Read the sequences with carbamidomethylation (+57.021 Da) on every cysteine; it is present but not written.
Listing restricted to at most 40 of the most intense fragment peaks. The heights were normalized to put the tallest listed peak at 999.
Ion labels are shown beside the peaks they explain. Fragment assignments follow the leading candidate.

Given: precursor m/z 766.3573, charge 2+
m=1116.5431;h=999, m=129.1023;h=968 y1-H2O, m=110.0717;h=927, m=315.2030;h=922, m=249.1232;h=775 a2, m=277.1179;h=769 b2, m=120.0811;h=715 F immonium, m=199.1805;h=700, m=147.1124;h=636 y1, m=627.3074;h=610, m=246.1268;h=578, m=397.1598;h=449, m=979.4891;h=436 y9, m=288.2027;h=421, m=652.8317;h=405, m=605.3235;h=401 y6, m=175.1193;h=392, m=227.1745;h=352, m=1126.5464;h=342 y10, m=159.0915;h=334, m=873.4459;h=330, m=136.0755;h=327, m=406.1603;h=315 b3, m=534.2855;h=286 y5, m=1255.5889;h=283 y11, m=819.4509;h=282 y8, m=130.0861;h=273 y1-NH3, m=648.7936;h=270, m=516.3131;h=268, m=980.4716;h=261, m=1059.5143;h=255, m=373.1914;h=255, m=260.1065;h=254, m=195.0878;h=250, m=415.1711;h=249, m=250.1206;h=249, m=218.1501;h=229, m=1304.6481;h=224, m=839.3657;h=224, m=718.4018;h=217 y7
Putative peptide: FEEFCTLAGSKDK - 99%
Chemical formula: C67H102N16O23S; Precursor mass error: -1.6 ppm; Intensity explained: 38%; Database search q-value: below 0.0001; Observed mass: 1530.700 Da; Stretches of unproven order: F1-E2, G9-D12

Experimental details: Sample origin: Dreissena rostriformis bugensis. Recorded for this sample: material: digestive gland. The peptides come from proteins digested with trypsin. Analysis was carried out on Q Exactive HF-X.